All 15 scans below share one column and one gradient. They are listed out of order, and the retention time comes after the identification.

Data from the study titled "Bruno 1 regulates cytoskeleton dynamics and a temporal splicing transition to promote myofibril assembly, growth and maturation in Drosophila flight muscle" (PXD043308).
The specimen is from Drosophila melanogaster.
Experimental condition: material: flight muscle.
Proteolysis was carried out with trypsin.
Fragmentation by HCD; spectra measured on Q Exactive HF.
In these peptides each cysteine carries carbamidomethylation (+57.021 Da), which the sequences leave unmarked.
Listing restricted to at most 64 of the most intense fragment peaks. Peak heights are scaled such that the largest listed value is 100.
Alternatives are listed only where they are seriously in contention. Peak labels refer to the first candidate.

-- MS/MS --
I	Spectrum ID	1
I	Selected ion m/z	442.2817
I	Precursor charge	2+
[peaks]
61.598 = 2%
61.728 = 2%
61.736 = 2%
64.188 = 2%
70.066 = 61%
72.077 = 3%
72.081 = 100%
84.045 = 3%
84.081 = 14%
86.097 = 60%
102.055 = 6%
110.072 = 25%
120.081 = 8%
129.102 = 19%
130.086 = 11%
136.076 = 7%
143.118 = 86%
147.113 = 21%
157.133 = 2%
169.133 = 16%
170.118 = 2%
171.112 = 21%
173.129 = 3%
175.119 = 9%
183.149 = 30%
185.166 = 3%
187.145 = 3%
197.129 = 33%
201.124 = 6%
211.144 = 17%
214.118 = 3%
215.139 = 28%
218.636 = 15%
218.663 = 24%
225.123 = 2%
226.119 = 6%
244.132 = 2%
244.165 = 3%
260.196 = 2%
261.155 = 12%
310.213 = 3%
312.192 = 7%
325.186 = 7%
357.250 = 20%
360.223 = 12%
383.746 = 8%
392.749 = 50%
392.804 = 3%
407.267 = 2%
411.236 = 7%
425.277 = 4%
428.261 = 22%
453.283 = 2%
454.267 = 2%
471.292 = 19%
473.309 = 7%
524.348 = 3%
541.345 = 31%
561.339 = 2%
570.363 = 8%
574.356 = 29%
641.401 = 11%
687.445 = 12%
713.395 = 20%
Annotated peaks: 70.066: P immonium, 72.081: V immonium, 84.081: K-NH3 immonium, 86.097: L/I immonium, 129.102: y1-H2O, 130.086: y1-NH3, 147.113: y1, 169.133: a2, 183.149: internal-PL-CO, 187.145: internal-LT-CO, 197.129: b2, 211.144: internal-PL, 214.118: internal-VN, 215.139: internal-LT, 244.132: y2-NH3, 261.155: y2, 310.213: b3, 312.192: internal-PLT, 360.223: y3, 383.746: y7-H2O 2+, 392.749: y7 2+, 425.277: internal-PLTI, 473.309: y4, 524.348: b5, 574.356: y5, 687.445: y6
Leading candidate: VPLTIVNK
Estimated confidence: strong, 90%
RT (min): 43.7

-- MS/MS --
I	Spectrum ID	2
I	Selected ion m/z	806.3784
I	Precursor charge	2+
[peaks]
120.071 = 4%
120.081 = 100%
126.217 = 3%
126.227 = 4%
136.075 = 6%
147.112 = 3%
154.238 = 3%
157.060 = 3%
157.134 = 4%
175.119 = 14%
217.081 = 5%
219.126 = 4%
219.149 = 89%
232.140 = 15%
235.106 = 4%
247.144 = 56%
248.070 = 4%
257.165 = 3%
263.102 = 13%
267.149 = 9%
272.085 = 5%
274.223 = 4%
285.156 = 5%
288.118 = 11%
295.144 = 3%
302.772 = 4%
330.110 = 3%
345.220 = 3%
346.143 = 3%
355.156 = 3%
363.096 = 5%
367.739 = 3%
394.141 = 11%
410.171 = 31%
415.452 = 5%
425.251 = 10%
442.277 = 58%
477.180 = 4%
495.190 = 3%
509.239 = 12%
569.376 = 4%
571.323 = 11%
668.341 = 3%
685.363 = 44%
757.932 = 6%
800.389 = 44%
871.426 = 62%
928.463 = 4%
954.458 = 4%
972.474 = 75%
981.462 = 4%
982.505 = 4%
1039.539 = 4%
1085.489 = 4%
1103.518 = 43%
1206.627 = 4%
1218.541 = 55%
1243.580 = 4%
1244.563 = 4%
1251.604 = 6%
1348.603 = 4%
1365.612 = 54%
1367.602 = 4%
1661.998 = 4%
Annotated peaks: 120.081: F immonium, 175.119: y1, 219.149: a2, 232.140: y2, 235.106: internal-FD-CO, 247.144: b2, 263.102: internal-FD, 267.149: internal-FF-CO, 288.118: internal-TAD, 295.144: internal-FF, 394.141: internal-FDM, 410.171: internal-FFD, 425.251: y4-NH3, 442.277: y4, 495.190: internal-FDMT, 509.239: b4, 571.323: y5, 668.341: y6-NH3, 685.363: y6, 800.389: y7, 871.426: y8, 954.458: y9-H2O, 972.474: y9, 1103.518: y10, 1218.541: y11, 1365.612: y12
Leading candidate: VFFDMTADNEPLGR
Estimated confidence: very strong, 99%
RT (min): 63.1

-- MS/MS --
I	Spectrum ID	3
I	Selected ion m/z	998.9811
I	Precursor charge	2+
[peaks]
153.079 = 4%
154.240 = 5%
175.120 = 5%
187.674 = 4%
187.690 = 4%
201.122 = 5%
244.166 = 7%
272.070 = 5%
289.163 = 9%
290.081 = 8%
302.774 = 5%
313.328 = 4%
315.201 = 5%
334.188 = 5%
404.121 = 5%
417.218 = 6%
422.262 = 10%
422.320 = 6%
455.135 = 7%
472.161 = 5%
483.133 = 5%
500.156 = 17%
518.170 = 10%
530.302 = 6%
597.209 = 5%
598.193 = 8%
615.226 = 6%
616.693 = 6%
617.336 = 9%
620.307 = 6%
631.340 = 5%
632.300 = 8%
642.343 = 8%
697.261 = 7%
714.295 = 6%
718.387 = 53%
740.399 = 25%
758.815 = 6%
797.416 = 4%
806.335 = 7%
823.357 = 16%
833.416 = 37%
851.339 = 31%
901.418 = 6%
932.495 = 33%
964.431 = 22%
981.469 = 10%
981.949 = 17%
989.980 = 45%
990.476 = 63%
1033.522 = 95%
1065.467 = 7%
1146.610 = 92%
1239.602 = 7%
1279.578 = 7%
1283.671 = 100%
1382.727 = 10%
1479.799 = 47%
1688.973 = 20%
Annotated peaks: 175.120: y1, 201.122: internal-TV, 272.070: b2-H2O, 289.163: y3, 290.081: b2, 334.188: internal-PVH, 404.121: b3, 417.218: y4, 500.156: b4-H2O, 518.170: b4, 530.302: y5, 597.209: b5-H2O, 598.193: b5-NH3, 615.226: b5, 617.336: y6, 642.343: y12 2+, 697.261: b6-NH3, 714.295: b6, 718.387: y7, 740.399: y14 2+, 797.416: y15 2+, 823.357: a7, 833.416: y8, 851.339: b7, 932.495: y9, 964.431: b8, 989.980: parent-H2O 2+, 990.476: parent-NH3 2+, 1033.522: y10, 1065.467: b9, 1146.610: y11, 1279.578: b11, 1283.671: y12, 1382.727: y13, 1479.799: y14
Leading candidate: ECNNPVHLTVDTSLQGGR
Estimated confidence: very strong, 99%
RT (min): 50.1

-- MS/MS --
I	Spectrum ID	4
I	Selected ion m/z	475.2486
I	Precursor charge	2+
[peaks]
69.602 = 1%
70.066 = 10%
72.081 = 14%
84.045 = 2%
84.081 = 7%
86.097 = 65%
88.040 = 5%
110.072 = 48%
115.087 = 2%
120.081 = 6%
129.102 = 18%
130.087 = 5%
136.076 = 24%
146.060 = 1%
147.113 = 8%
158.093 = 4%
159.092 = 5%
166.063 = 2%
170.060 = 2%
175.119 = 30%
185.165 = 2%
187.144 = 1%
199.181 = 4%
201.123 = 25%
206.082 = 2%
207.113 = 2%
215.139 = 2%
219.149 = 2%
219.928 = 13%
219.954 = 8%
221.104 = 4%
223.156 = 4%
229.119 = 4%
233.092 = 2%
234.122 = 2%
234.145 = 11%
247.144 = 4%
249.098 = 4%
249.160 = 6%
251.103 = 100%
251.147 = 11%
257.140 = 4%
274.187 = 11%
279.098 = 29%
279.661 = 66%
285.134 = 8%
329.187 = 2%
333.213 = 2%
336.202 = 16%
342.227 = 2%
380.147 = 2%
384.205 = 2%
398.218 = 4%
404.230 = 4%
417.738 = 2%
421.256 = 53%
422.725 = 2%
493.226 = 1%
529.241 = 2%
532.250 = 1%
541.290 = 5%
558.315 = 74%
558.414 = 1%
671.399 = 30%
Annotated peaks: 72.081: V immonium, 86.097: L/I immonium, 88.040: a1, 110.072: H immonium, 120.081: F immonium, 136.076: Y immonium, 158.093: y1-NH3, 175.119: y1, 219.149: internal-FV-CO, 247.144: internal-FV, 251.103: a2, 257.140: internal-HF-CO, 274.187: y2, 279.098: b2, 279.661: y4 2+, 285.134: internal-HF, 336.202: y5 2+, 384.205: internal-HFV, 398.218: internal-LHF, 404.230: y3-NH3, 417.738: y6 2+, 421.256: y3, 529.241: b4, 541.290: y4-NH3, 558.315: y4, 671.399: y5
Leading candidate: DYLHFVR
Estimated confidence: very strong, 99%
RT (min): 50.4

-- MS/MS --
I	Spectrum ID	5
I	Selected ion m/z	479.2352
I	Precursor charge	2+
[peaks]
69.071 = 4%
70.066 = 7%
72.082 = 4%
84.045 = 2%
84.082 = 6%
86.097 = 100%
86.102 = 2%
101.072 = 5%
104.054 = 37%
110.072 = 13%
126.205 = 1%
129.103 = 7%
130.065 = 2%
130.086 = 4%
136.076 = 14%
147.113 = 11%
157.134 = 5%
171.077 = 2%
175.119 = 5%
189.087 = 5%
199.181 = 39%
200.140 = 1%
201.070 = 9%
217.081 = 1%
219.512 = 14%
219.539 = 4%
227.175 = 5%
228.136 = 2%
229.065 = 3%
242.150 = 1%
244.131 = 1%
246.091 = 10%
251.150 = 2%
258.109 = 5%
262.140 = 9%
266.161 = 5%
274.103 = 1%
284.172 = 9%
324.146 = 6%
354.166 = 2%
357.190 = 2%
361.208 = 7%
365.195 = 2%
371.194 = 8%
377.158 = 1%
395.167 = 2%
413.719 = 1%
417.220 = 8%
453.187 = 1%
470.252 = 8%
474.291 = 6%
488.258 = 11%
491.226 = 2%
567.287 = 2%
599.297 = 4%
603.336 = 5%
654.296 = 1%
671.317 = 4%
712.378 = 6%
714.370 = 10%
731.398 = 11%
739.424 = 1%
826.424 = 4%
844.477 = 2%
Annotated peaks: 84.045: E-H2O immonium, 84.082: K-NH3 immonium, 86.097: L/I immonium, 104.054: M immonium, 110.072: H immonium, 129.103: y1-H2O, 130.086: y1-NH3, 147.113: y1, 200.140: internal-NL-CO, 228.136: internal-NL, 229.065: b2-NH3, 246.091: b2, 266.161: y2-H2O, 284.172: y2, 324.146: internal-WH, 413.719: y6 2+, 453.187: internal-EWH, 470.252: y3, 599.297: y4, 712.378: y5, 826.424: y6
Leading candidate: MNLEWHK
Estimated confidence: very strong, 99%
Another precursor seems to contribute: QEHIYYIAGANR/3 at m/z 478.91, with 175.119: y1, 258.109: b2, 395.167: b3, 417.220: y4, 488.258: y5, 671.317: b5
RT (min): 42.6

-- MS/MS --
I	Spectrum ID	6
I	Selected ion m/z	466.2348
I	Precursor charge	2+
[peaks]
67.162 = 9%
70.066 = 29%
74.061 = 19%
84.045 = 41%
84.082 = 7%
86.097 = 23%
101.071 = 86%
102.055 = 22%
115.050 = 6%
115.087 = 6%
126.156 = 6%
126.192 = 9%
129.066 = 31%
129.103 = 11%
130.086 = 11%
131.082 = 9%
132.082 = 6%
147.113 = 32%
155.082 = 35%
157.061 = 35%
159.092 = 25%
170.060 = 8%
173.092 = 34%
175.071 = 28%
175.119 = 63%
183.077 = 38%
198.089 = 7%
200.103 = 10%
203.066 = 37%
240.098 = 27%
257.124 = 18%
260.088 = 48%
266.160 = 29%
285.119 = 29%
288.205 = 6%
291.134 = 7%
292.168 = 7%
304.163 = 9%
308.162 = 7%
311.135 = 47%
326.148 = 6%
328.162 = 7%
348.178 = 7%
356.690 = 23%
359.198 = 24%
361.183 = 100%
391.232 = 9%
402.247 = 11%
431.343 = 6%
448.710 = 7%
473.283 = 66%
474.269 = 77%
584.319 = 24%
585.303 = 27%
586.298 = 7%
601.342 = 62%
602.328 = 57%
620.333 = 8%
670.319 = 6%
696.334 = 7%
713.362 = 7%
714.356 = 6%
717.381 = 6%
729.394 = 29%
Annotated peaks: 84.045: Q-NH3 immonium, 86.097: L/I immonium, 101.071: Q immonium, 175.071: a2, 175.119: y1, 203.066: b2, 257.124: internal-GAQ, 260.088: b3, 288.205: y2, 328.162: internal-GAQA, 356.690: y7-NH3 2+, 402.247: y3, 473.283: y4, 584.319: y5-NH3, 601.342: y5, 729.394: y7
Leading candidate: SDGAQANLR
Estimated confidence: very strong, 99%
RT (min): 20.3

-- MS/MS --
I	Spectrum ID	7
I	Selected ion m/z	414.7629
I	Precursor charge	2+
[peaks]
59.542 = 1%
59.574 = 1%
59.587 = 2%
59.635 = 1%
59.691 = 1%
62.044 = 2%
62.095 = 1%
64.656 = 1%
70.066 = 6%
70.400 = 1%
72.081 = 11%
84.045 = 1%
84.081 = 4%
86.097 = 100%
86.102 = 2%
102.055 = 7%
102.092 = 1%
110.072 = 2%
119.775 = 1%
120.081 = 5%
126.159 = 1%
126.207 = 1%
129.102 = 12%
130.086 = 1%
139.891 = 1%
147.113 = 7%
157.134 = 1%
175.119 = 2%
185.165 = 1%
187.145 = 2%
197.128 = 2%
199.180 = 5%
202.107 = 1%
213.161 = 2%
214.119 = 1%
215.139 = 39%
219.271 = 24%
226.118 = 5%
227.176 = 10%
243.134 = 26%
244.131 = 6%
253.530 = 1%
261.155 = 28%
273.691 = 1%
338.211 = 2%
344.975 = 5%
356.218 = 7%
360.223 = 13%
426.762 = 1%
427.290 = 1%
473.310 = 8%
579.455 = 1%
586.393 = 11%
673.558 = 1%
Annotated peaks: 72.081: V immonium, 84.045: E-H2O immonium, 84.081: K-NH3 immonium, 86.097: L/I immonium, 102.055: E immonium, 129.102: y1-H2O, 130.086: y1-NH3, 147.113: y1, 185.165: internal-LV-CO, 199.180: internal-LL-CO, 213.161: internal-LV, 214.119: internal-VN, 215.139: a2, 227.176: internal-LL, 243.134: b2, 244.131: y2-NH3, 261.155: y2, 338.211: b3-H2O, 356.218: b3, 360.223: y3, 473.310: y4, 586.393: y5
Leading candidate: LELLVNK
Estimated confidence: very strong, 99%
RT (min): 47.6

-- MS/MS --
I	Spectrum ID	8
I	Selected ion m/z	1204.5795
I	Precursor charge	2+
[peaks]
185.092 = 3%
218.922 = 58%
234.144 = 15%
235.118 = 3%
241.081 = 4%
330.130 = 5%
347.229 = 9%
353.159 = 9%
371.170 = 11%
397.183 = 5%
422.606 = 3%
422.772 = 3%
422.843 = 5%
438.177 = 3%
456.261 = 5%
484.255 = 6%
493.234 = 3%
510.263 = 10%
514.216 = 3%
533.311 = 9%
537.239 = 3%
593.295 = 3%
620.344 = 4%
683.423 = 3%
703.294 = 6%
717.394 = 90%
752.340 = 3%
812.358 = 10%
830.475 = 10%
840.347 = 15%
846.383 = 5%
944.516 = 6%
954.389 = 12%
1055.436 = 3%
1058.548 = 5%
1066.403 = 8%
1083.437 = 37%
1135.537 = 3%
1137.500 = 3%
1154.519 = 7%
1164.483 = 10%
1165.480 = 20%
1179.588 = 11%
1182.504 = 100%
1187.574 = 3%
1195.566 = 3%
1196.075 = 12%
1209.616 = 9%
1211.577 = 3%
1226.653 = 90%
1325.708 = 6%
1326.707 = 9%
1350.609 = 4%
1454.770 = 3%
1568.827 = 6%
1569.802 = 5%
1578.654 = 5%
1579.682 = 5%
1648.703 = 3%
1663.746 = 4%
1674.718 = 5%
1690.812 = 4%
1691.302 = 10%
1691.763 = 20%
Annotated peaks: 185.092: internal-PS, 234.144: y2, 241.081: b2-H2O, 330.130: b3, 347.229: y3, 353.159: internal-PSW-H2O, 371.170: internal-PSW, 397.183: internal-PANN, 484.255: internal-LPSW, 514.216: b5-H2O, 533.311: y4, 620.344: y5, 703.294: b7, 717.394: y6, 812.358: a8, 830.475: y7, 840.347: b8, 846.383: b16 2+, 944.516: y8, 954.389: b9, 1055.436: a10, 1058.548: y9, 1066.403: b10-NH3, 1083.437: b10, 1164.483: b11-H2O, 1165.480: b11-NH3, 1182.504: b11, 1195.566: parent-H2O 2+, 1196.075: parent-NH3 2+, 1209.616: y11-NH3, 1226.653: y11, 1325.708: y12, 1350.609: b13, 1454.770: y13, 1568.827: y14, 1578.654: b15, 1674.718: b16-NH3, 1691.763: b16
Leading candidate: [Acetyl]-SEATTNGHNEVPANNLPSWLSK
Estimated confidence: very strong, 99%
RT (min): 61.5

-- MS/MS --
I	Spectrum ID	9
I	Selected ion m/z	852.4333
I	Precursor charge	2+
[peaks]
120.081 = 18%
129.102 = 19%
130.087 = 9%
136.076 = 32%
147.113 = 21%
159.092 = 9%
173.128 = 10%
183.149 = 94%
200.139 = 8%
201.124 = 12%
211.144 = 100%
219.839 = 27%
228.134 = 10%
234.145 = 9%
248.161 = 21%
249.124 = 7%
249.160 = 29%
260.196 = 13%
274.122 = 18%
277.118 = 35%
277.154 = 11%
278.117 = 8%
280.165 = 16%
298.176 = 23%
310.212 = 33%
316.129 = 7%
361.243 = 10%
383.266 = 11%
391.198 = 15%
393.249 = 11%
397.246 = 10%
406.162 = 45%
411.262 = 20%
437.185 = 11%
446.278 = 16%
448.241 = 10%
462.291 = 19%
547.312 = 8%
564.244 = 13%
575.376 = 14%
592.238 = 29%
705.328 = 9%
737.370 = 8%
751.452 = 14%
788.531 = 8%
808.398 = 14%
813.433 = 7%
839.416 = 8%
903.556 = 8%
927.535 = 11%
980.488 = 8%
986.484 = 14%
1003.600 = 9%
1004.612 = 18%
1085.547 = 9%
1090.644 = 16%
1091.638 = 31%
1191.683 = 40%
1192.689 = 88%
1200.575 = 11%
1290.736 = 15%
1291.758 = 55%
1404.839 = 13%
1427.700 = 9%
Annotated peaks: 120.081: F immonium, 129.102: y1-H2O, 130.087: y1-NH3, 136.076: Y immonium, 147.113: y1, 234.145: y2, 249.160: a2, 277.154: b2, 391.198: b3, 448.241: y4, 547.312: y5, 839.416: y7, 986.484: y8, 1085.547: y9, 1200.575: y10, 1427.700: y12
Leading candidate: LYNLDVFEYVVDSK
Estimated confidence: very strong, 99%
RT (min): 76.5

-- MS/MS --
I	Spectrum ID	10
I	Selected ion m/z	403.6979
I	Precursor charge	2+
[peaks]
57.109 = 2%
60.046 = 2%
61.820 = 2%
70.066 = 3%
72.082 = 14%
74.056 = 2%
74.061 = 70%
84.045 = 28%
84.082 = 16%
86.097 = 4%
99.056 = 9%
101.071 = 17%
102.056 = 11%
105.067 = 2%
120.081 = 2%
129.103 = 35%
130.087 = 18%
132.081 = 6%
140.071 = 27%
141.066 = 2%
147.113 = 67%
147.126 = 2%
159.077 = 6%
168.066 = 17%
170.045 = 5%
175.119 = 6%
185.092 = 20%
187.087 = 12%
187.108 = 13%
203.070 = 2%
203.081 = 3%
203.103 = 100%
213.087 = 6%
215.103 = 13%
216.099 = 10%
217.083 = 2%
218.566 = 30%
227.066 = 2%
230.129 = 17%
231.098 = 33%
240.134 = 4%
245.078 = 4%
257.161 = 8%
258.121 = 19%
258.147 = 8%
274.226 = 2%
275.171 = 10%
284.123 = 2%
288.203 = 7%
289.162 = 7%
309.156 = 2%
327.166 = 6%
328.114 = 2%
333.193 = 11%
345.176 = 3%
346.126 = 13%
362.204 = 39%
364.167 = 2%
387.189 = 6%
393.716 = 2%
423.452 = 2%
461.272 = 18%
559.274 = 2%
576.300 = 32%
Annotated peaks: 60.046: S immonium, 72.082: V immonium, 74.061: a1, 84.045: E-H2O immonium, 84.082: K-NH3 immonium, 101.071: Q immonium, 102.056: E immonium, 129.103: y1-H2O, 130.087: y1-NH3, 147.113: y1, 187.108: internal-VS, 203.103: a2, 213.087: b2-H2O, 215.103: internal-DV, 216.099: internal-SQ, 217.083: internal-ED-CO, 227.066: internal-ED-H2O, 231.098: b2, 245.078: internal-ED, 257.161: y2-H2O, 258.147: y2-NH3, 275.171: y2, 328.114: b3-H2O, 345.176: y3-NH3, 346.126: b3, 362.204: y3, 461.272: y4, 559.274: y5-NH3, 576.300: y5
Leading candidate: TEDVSQK
Estimated confidence: very strong, 99%
RT (min): 15.8

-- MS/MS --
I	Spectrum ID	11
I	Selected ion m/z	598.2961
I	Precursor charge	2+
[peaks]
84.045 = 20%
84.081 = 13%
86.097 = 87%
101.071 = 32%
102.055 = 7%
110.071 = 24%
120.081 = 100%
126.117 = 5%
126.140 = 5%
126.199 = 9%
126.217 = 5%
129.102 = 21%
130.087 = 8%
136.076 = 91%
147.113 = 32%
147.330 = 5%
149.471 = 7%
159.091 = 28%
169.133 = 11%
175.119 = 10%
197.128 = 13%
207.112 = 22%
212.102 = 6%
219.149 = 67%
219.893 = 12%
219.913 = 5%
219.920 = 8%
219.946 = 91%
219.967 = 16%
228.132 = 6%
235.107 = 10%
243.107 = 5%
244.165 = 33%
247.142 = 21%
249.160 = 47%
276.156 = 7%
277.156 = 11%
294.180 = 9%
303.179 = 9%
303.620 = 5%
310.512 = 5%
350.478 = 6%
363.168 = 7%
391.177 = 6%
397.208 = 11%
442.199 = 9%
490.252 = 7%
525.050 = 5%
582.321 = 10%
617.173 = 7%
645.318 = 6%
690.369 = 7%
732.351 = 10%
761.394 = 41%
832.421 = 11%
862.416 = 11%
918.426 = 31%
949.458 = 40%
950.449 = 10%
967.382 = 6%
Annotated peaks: 84.045: E-H2O immonium, 84.081: K-NH3 immonium, 86.097: L/I immonium, 102.055: E immonium, 120.081: F immonium, 129.102: y1-H2O, 130.087: y1-NH3, 147.113: y1, 219.149: a2, 247.142: b2, 276.156: y2, 391.177: y3, 490.252: y4, 690.369: y6, 862.416: y8, 949.458: y9
Leading candidate: VFSGDSIVDEK
Estimated confidence: very strong, 99%
RT (min): 45.9

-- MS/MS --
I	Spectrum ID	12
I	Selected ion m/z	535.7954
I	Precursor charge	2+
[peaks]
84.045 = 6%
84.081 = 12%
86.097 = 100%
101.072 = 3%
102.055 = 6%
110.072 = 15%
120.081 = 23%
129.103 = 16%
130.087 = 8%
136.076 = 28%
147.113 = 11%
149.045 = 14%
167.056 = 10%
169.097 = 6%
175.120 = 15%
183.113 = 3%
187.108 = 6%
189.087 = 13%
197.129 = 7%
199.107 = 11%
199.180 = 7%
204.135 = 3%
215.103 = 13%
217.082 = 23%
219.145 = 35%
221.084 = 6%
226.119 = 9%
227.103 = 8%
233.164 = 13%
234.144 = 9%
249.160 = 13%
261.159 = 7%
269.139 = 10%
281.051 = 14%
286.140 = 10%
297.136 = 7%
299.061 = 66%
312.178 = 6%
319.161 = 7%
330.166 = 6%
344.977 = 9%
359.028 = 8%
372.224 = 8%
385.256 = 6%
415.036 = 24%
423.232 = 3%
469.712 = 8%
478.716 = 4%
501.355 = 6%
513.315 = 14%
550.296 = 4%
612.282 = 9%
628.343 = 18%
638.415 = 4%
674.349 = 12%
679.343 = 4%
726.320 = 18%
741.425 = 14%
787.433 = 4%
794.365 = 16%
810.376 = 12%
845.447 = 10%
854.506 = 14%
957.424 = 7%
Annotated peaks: 84.045: E-H2O immonium, 86.097: L/I immonium, 101.072: Q immonium, 102.055: E immonium, 175.120: y1, 189.087: a2, 217.082: b2, 330.166: b3, 385.256: y3, 513.315: y4, 628.343: y5, 741.425: y6, 854.506: y7
Leading candidate: SELLDQPLR
Estimated confidence: very strong, 99%
RT (min): 48.1

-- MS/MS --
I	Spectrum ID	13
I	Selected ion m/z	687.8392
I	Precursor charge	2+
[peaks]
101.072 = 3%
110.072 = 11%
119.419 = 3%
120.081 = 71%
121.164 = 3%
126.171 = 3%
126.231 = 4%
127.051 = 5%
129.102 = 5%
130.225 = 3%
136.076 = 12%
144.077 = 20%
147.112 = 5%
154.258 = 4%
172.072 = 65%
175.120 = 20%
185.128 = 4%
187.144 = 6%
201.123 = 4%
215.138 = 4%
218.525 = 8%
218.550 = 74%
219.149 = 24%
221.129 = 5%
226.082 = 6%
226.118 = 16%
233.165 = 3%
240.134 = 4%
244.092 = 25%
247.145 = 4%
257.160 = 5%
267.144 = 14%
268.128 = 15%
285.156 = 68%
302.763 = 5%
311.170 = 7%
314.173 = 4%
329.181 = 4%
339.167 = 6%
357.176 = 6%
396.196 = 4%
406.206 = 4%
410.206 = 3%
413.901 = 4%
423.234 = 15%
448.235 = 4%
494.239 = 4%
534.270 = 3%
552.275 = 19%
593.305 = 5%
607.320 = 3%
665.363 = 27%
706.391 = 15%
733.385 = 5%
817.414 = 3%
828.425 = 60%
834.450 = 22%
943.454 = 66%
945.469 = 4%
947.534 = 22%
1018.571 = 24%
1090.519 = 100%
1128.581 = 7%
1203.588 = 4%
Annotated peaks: 120.081: F immonium, 136.076: Y immonium, 144.077: a2, 172.072: b2, 175.120: y1, 257.160: a3, 267.144: b3-H2O, 268.128: b3-NH3, 285.156: b3, 406.206: y3-NH3, 423.234: y3, 534.270: y4-H2O, 552.275: y4, 593.305: y9-H2O 2+, 665.363: y5, 828.425: y6, 943.454: y7, 1090.519: y8, 1203.588: y9
Leading candidate: NGLFDYLEFTR
Estimated confidence: very strong, 99%
RT (min): 74.4

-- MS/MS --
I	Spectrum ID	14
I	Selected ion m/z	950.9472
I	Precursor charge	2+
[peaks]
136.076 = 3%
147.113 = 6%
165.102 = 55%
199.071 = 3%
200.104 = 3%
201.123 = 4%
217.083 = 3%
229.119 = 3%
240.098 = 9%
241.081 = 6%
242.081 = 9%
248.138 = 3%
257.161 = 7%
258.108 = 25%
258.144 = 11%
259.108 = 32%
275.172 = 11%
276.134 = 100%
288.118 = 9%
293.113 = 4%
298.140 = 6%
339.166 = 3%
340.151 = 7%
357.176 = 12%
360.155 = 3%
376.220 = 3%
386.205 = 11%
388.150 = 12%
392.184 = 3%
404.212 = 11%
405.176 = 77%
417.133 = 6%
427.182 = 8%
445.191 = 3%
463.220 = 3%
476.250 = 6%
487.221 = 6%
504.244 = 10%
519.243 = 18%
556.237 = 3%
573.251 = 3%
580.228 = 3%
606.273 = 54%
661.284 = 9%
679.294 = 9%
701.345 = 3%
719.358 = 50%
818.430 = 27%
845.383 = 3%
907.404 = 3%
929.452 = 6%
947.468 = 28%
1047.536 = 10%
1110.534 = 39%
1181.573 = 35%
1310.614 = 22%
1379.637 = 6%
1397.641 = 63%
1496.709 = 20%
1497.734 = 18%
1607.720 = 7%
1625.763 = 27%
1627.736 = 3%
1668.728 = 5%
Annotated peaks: 136.076: Y immonium, 147.113: y1, 199.071: internal-SE-H2O, 201.123: internal-LS, 217.083: internal-SE, 229.119: internal-EV, 240.098: internal-QE-H2O, 248.138: a2, 257.161: y2-H2O, 258.108: internal-QE, 258.144: y2-NH3, 259.108: b2-NH3, 275.172: y2, 276.134: b2, 288.118: internal-SEA, 293.113: internal-YE, 339.166: internal-QEV-H2O, 357.176: internal-QEV, 386.205: y3-H2O, 388.150: b3-NH3, 392.184: internal-YEV, 404.212: y3, 405.176: b3, 445.191: internal-EVSE, 463.220: internal-AYEV, 476.250: a4, 487.221: b4-NH3, 504.244: b4, 519.243: y4, 606.273: y5, 701.345: y6-H2O, 719.358: y6, 818.430: y7, 929.452: y8-H2O, 947.468: y8, 1110.534: y9, 1181.573: y10, 1310.614: y11, 1379.637: y12-H2O, 1397.641: y12, 1496.709: y13, 1625.763: y14
Leading candidate: FQEVSEAYEVLSDEQK
Estimated confidence: very strong, 99%
RT (min): 61.1

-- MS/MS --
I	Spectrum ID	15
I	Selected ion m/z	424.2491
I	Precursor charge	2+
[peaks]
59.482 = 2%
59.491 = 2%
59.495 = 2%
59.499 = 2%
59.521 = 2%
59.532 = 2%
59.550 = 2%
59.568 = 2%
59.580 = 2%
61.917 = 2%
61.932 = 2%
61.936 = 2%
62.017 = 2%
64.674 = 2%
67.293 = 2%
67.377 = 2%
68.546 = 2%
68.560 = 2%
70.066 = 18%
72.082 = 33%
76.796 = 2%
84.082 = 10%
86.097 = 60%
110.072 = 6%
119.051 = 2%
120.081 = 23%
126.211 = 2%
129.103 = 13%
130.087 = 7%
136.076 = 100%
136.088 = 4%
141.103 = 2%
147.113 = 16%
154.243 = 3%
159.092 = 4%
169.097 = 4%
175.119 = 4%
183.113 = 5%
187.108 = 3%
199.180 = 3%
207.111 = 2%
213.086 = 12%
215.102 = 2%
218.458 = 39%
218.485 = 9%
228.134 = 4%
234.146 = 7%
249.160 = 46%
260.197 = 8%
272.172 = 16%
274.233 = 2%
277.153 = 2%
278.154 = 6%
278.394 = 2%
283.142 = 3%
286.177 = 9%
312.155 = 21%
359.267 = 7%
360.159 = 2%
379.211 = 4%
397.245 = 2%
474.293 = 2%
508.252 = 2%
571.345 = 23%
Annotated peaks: 70.066: P immonium, 72.082: V immonium, 84.082: K-NH3 immonium, 86.097: L/I immonium, 129.103: y1-H2O, 130.087: y1-NH3, 136.076: Y immonium, 147.113: y1, 187.108: internal-DV-CO, 213.086: internal-PD, 215.102: internal-DV, 249.160: a2, 260.197: y2, 277.153: b2, 286.177: y5 2+, 312.155: internal-PDV, 359.267: y3, 474.293: y4, 571.345: y5
Leading candidate: YLPDVLK
Estimated confidence: very strong, 98%
RT (min): 51.2